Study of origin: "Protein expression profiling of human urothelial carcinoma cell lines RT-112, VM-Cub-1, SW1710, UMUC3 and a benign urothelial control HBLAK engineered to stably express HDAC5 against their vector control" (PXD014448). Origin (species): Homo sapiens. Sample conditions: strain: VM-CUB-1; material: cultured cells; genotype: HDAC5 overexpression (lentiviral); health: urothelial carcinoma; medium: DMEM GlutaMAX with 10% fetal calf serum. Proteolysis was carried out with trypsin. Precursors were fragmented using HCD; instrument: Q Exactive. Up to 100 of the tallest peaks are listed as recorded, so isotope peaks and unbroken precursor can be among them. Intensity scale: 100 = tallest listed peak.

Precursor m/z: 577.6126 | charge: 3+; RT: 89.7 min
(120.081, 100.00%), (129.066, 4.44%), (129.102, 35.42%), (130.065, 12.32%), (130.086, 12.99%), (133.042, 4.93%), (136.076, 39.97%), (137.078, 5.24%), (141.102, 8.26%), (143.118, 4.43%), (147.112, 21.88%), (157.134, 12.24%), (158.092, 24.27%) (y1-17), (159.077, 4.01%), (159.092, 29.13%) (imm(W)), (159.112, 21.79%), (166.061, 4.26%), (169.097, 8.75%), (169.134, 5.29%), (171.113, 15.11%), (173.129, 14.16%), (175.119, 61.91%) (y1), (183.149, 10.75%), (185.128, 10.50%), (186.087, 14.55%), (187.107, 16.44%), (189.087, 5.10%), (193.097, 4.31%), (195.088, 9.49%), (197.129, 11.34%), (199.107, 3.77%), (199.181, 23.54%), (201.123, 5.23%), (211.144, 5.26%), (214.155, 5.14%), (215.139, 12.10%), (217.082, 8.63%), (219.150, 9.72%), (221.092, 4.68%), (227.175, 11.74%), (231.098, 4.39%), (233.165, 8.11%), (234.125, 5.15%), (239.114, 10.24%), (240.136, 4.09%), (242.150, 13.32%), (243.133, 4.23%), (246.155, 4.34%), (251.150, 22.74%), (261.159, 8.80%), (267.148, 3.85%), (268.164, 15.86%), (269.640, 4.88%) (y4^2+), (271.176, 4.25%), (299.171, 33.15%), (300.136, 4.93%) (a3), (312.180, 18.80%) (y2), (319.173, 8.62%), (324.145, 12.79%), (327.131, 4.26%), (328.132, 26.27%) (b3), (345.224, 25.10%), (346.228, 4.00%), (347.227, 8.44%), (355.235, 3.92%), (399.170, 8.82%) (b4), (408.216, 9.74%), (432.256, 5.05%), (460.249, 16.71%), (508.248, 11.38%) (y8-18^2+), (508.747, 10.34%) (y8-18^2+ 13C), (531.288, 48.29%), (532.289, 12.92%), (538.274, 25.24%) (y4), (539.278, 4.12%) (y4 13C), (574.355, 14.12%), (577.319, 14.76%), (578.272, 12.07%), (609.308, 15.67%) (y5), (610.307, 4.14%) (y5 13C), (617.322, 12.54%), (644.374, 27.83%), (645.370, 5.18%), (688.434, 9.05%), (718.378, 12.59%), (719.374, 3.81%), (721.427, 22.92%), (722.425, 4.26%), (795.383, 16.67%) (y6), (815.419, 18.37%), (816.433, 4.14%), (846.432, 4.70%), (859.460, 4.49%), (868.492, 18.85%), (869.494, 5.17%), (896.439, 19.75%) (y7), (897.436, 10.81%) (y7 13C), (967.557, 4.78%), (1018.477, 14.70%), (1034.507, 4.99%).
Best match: C(+39.99)ALALWHTWAPEHR
Probability: 70%
Runners-up: another sequence or form - 30%
Precursor neutral mass: 1729.816 Da